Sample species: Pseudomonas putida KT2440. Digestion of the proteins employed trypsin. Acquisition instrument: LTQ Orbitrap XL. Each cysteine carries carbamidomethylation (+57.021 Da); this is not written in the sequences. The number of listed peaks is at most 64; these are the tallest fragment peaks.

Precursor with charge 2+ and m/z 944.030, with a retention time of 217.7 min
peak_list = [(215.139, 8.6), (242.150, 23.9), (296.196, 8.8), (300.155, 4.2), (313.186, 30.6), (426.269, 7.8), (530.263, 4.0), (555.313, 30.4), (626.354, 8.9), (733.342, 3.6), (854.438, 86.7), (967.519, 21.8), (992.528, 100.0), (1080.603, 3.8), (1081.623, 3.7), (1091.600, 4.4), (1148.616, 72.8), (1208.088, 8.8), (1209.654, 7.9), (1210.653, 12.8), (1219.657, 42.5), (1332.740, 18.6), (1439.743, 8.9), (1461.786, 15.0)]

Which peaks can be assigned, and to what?
992.528: y(8)+, 1091.600: y(9)+ +V, 1148.616: y(10)+ +G, 1219.657: y(11)+ +A, 1332.740: y(12)+ +L, 1461.786: y(13)+ +E, 242.150: b(3)+ +GAL, 313.186: b(4)+ +A, 426.269: b(5)+ +L, 555.313: b(6)+ +E, 215.139: internal TL, 733.342: internal PYEETL

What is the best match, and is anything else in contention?
GALALELAGVPYEETLIK
Conf.: probable
Probable second peptide in the scan: ELGFTQEIIPNFYSVK, 2+, precursor 942.99. Ions: 300.155: b(3)+, 854.438: y(7)+, 967.519: y(8)+, 1080.603: y(9)+, 1209.654: y(10)+